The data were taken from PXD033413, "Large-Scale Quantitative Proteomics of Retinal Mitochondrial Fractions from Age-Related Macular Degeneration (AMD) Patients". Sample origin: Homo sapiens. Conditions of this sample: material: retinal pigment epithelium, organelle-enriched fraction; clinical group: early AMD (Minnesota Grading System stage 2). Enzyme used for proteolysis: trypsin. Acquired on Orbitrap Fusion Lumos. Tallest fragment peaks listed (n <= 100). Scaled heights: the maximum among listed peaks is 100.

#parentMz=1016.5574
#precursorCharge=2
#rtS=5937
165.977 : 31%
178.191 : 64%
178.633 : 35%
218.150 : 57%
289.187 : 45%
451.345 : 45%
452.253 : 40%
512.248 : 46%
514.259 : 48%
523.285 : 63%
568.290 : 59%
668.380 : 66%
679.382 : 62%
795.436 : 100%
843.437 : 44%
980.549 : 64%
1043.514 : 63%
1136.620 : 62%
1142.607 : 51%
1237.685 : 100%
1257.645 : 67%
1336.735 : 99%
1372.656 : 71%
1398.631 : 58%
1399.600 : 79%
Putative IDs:
  KGFSYLVTGVTTVGVAYAAK	very likely
Mods: none; Precursor mass error: -1.9 ppm; Share of listed intensity explained: 50%; Observed mass: 2031.100 Da; Residues whose order the peaks leave open: K1-L6, G9-V10, T11-V13, G14-V15, A19-K20
Matched peaks: 1237.685 (y13) | 795.436 (b7) | 1336.735 (y14) | 668.380 (b13-H2O(2+)) | 980.549 (y10) | 523.285 (y5) | 1136.620 (y12) | 679.382 (y7) | 218.150 (y2) | 289.187 (y3) | 452.253 (y4)